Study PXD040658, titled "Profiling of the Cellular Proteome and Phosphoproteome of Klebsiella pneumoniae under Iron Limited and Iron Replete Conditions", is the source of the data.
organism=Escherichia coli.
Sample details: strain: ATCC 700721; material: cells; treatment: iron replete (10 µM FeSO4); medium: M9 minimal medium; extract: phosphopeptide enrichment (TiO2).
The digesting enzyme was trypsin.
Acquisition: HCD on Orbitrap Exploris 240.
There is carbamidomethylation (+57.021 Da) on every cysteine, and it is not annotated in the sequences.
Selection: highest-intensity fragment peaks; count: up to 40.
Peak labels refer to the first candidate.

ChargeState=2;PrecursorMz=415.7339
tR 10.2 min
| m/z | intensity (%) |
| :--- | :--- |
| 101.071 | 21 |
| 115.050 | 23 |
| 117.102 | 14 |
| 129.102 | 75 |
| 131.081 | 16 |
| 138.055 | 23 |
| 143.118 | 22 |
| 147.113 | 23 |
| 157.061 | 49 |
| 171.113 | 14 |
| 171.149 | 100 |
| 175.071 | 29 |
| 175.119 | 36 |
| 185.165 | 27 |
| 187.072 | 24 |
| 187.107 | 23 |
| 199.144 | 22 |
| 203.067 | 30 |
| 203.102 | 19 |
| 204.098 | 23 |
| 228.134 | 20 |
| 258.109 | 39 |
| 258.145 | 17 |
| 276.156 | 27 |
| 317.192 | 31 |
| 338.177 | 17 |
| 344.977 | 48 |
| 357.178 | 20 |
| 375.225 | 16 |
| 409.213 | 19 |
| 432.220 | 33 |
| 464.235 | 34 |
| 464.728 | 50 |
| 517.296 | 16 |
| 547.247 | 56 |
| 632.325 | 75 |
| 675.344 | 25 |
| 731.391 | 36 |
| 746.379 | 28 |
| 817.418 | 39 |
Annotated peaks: 147.113 is y1 | 276.156 is y2 | 375.225 is y3 | 517.296 is y5 | 632.325 is y6 | 731.391 is y7 | 199.144 is b2 | 129.102 is y1-H2O | 258.145 is y2-H2O | 171.149 is a2 | 258.109 is int(DAA) | 357.178 is int(VDAA)
Peptide: VVDAAVEK
Match confidence: 99%
Theoretical neutral mass: 829.4545 Da; Error: -1.5 ppm; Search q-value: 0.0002; Source protein: Isocitrate dehydrogenase [NADP] (icd, P08200); Residues: 48-55; Taxon: Escherichia coli; Stretches of unproven order: none
Probably mixed in: SDVQAAKDDAAR [z=3] - 175.119 is y1 | 203.067 is b2 | 317.192 is y3 | 432.220 is y4 | 547.247 is y5 | 675.344 is y6 | 746.379 is y7 | 817.418 is y8